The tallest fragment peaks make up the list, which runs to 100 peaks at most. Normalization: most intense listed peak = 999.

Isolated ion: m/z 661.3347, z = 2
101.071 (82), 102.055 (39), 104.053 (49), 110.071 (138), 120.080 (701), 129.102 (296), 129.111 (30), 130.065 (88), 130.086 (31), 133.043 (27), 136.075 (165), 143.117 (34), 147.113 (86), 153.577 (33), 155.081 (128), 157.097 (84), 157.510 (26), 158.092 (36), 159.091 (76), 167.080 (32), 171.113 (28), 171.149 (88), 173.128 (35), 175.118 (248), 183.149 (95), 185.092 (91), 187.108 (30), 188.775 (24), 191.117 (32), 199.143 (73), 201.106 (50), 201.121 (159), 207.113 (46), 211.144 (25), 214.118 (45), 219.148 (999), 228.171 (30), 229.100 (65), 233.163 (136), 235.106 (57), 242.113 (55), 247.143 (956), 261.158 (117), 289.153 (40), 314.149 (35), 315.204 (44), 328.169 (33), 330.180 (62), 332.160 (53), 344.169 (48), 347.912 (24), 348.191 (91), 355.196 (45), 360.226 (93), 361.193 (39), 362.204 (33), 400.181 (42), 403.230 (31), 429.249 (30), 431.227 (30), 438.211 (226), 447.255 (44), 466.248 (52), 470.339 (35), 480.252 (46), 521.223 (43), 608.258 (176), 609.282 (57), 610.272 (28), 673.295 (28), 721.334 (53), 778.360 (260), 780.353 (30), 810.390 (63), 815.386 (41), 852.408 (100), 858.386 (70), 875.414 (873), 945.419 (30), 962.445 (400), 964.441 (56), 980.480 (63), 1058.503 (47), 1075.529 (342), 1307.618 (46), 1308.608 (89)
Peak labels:
- 175.12: y1
- 361.19: y2
- 521.22: y3
- 608.26: y4
- 721.33: y5
- 778.36: y6
- 875.41: y7
- 438.21: y7²⁺
- 962.45: y8
- 1075.53: y9
- 247.14: b2
- 360.23: b3
- 447.26: b4
- 158.09: y1-NH3
- 344.17: y2-NH3
- 858.39: y7-NH3
- 945.42: y8-NH3
- 1058.50: y9-NH3
- 429.25: b4-H2O
- 219.15: a2
- 143.12: internal-GI-CO
- 155.08: internal-PG
- 157.10: internal-SP-CO
- 167.08: internal-SP-H2O
- 171.11: internal-GI
- 173.13: internal-LS-CO
- 185.09: internal-SP
- 201.12: internal-LS
- 233.16: internal-FL-CO
- 242.11: internal-SPG
- 261.16: internal-FL
- 330.18: internal-FLS-H2O
- 348.19: internal-FLS
- 355.20: internal-LSPG
- 120.08: F immonium
- 133.04: C(cam) immonium
- 159.09: W immonium
Rank 1: VFLSPGISC(+57.02)WR [99%]
PTMs: carbamidomethylation on C9
Chemical formula: C61H92N16O15S
Intensity explained: 71%
From protein: Putative NAD-dependent alcohol dehydrogenase (NITMOv2_1733, A0A0K2GB28)
Position in protein: 85-95
Taxon: Nitrospira moscoviensis
Order taken from the database: V1-F2

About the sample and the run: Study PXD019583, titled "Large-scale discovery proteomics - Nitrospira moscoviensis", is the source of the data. Sample origin: Nitrospira moscoviensis. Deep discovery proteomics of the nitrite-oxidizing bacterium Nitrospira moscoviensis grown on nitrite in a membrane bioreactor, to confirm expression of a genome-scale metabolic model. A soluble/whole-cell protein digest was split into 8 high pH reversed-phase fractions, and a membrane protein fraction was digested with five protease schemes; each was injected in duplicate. Sample details: run type: fraction series; strain: M-1; genome: NZ_CP011801.1; material: cells; medium: NOB mineral salts medium with nitrite; setting: membrane bioreactor, steady state; extract: soluble protein fraction, high pH reversed-phase fractionated; fraction: high pH fraction 8. The digesting enzyme was trypsin. Mass spectrometer used: Q Exactive.